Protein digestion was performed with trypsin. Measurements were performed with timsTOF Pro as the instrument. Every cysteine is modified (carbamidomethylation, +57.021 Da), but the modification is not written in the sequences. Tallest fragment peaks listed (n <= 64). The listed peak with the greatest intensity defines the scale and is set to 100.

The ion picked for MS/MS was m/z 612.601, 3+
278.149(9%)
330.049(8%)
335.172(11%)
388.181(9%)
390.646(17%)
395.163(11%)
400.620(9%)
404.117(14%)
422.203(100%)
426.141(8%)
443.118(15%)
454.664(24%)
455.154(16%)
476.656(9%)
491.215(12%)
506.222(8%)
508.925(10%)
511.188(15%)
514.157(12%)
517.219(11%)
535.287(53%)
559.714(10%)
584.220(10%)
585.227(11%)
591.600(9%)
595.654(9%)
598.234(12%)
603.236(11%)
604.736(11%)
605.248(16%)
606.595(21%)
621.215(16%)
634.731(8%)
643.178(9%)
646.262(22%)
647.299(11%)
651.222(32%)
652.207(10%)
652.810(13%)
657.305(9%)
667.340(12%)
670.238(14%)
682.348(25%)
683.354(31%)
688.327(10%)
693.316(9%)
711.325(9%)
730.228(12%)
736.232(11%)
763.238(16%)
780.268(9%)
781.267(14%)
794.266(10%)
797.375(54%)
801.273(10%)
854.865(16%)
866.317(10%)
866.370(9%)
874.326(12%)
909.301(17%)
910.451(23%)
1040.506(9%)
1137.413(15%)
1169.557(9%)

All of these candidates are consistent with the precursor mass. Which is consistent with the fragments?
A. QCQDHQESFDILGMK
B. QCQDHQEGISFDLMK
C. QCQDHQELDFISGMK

C

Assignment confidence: 99%
Annotated peaks: y2 (278.149), y3 (335.172), y4 (422.203), y5 (535.287), y6 (682.348), y7 (797.375), y8 (910.451), y11++ (652.810), b4-H2O (514.157), b5-H2O (651.222), b5-NH3 (652.207), b6-NH3 (780.268), b7-NH3 (909.301), b7-H2O++ (454.664), b7-NH3++ (455.154), b9-NH3 (1137.413), p-H2O+++ (606.595), internal HQE (395.163), internal CQD (404.117)